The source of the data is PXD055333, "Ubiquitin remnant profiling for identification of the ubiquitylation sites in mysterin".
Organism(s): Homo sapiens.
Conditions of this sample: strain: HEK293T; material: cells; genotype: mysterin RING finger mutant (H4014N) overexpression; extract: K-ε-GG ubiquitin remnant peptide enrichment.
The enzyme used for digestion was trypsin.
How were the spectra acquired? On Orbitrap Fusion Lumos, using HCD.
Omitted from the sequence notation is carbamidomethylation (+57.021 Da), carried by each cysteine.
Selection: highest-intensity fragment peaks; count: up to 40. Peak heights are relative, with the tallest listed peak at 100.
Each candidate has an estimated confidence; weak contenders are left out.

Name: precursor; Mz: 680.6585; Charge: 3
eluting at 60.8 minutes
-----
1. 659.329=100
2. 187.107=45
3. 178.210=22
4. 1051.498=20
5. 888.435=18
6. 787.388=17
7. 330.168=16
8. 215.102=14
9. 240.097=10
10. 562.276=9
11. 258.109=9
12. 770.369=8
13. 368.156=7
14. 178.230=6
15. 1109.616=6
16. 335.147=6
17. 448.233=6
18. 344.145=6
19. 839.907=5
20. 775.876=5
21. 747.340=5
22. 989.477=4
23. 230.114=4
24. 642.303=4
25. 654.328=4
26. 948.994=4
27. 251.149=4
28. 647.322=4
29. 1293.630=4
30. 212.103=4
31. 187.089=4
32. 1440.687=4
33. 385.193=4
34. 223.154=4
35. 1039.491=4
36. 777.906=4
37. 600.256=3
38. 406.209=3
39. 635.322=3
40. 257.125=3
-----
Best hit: DVEQQFK[+114.0429]YTQPNICR
Confidence in the match: firm
Alternative assignments: none in contention
Modifications: a diglycine remnant of ubiquitin on K7
Elemental formula: C87H134N26O29S
Matched intensity: 78%
Cleavages seen: 10 of 14
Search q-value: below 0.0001
Protein match: DNA replication licensing factor MCM6 (MCM6, Q14566)
Organism: Homo sapiens
Measured neutral mass: 2038.954 Da
Order not fixed by the main ion series: D1-V2, Q4-F6, C14-R15
Peaks accounted for:
335.147  y_2+
448.233  y_3+
562.276  y_4+
659.329  y_5+
330.168  y_5++
787.388  y_6+
888.435  y_7+
1051.498  y_8+
1293.630  y_9+
647.322  y_9++
215.102  b_2+
344.145  b_3+
989.477  b_7+
642.303  y_5-NH3+
775.876  y_11-H2O++
839.907  y_12-H2O++
187.107  a_2+
212.103  internal PN
230.114  internal TQ
240.097  internal EQ-H2O
257.125  internal QQ
258.109  internal EQ
406.209  internal K[+114.0429]Y
654.328  internal FK[+114.0429]YT